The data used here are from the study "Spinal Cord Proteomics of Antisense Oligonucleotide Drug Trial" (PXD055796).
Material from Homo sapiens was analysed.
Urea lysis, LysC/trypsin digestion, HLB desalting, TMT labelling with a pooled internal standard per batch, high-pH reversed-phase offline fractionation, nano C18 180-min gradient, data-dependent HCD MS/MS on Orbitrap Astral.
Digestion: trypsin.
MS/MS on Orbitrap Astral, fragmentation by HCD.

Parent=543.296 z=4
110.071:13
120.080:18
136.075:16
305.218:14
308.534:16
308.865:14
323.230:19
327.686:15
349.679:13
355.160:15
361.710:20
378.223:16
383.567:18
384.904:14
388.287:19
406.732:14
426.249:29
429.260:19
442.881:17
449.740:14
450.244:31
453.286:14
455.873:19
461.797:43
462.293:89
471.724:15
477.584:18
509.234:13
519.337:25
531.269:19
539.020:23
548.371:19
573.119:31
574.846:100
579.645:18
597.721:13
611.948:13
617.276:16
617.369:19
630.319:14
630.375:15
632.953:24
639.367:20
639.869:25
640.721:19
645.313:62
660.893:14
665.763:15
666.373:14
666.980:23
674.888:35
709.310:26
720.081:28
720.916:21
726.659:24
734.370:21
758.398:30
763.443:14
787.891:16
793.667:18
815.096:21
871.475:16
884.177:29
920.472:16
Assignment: (+304.21)-K(+304.21)ADPQEAINC(+57.02)LM(+15.99)R
Probability: 0.90
Modifications: a TMTpro tag on the N-terminus, a TMTpro tag on K1, carbamidomethylation on C10 and oxidation on M12; Chemical formula: C79[13C]14H158N22[15N]4O28S2; Calculated mass: 2169.1531 Da; Explained intensity: 31%; Bond coverage: 5 of 12; Measured neutral mass: 2169.155 Da; Residues whose order the peaks leave open: K1-D3, P4-Q5, N9-R13
Identified fragments:
y(5)++ 355.16
b(3)-H2O++ 453.29
b(3)++ 462.29
y(4)-CH4SO 531.27
b(5)++ 574.85
b(6)++ 639.37
b(6)++ M+1 639.87
y(5)-CH4SO 645.31
b(7)-NH3++ 666.37
b(7)++ 674.89
y(5) 709.31
y(6)-CH4SO 758.40